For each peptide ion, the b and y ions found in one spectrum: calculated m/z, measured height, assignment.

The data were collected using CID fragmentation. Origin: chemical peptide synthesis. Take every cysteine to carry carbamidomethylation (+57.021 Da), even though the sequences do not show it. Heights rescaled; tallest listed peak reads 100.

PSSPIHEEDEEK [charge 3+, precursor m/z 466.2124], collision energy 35
147.113 4 y1
185.092 14 b2
260.616 9 y4^2
272.124 5 b3
276.155 23 y2
310.164 18 b6^2
325.137 5 y5^2
369.177 3 b4
374.685 11 b7^2
389.659 80 y6^2
405.198 11 y3
439.206 8 b8^2
458.188 61 y7^2
482.261 12 b5
496.720 32 b9^2
514.730 3 y8^2
520.225 4 y4
561.241 64 b10^2
563.257 36 y9^2
606.773 65 y10^2
619.320 7 b6
625.762 14 b11^2
649.268 11 y5
650.289 100 y11^2
748.362 4 b7
778.310 23 y6
915.369 7 y7
992.432 3 b9

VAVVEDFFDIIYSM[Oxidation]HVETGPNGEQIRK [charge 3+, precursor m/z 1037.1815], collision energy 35
369.250 2 b4
416.298 3 y3
471.262 2 y8^2
498.292 2 b5
499.773 5 y9^2
544.357 4 y4
550.296 3 y10^2
613.319 3 b6
614.818 6 y11^2
664.352 5 y12^2
673.399 3 y5
730.421 3 y6
732.881 6 y13^2
760.388 5 b7
806.399 6 y14^2
844.464 7 y7
849.915 11 y15^2
891.924 7 b15^2
907.456 8 b8
931.447 31 y16^2
941.516 19 y8
987.989 28 y17^2
998.538 15 y9
1005.979 10 b17^2
1022.483 25 b9
1044.531 8 y18^2
1056.503 2 b18^2
1085.014 2 b19^2
1099.585 5 y10
1102.044 41 y19^2
1133.540 7 b20^2
1135.567 9 b10
1175.578 46 y20^2
1190.562 5 b21^2
1219.073 9 b22^2
1228.628 7 y11
1248.651 21 b11
1283.594 4 b23^2
1306.626 67 y22^2
1327.696 10 y12
1347.623 6 b24^2
1371.147 100 y23^2
1404.165 4 b25^2
1411.714 6 b12
1420.682 71 y24^2
1464.755 3 y13
1470.216 19 y25^2
1482.216 7 b26^2
1498.746 2 b13

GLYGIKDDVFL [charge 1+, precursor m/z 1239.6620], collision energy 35
391.198 6 b4
504.282 9 b5
632.377 9 b6
736.388 21 y6
747.404 16 b7
849.472 4 y7
862.430 29 b8
906.493 11 y8
961.499 100 b9
1069.556 15 y9
1108.567 74 b10

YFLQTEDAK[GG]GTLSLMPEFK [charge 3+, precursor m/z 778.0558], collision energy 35
294.181 10 y2
311.139 25 b2
326.162 2 y5^2
423.224 8 y3
424.223 11 b3
426.220 5 y7^2
482.762 13 y8^2
520.277 62 y4
533.286 5 y9^2
552.282 19 b4
561.797 6 y10^2
605.791 7 b9^2
634.301 8 b10^2
651.317 55 y5
653.329 17 b5
682.866 18 y11^2
718.384 18 y12^2
741.367 36 b12^2
764.401 50 y6
782.372 4 b6
784.883 4 b13^2
840.419 20 y14^2
841.425 14 b14^2
851.433 68 y7
890.943 41 y15^2
897.399 31 b7
906.945 16 b15^2
954.972 19 y16^2
955.472 28 b16^2
964.517 32 y8
968.436 22 b8
1011.514 100 y17^2
1019.993 7 b17^2
1065.565 9 y9
1085.048 18 y18^2
1093.527 13 b18^2
1122.586 12 y10
1210.574 9 b9
1267.595 2 b10
1368.643 3 b11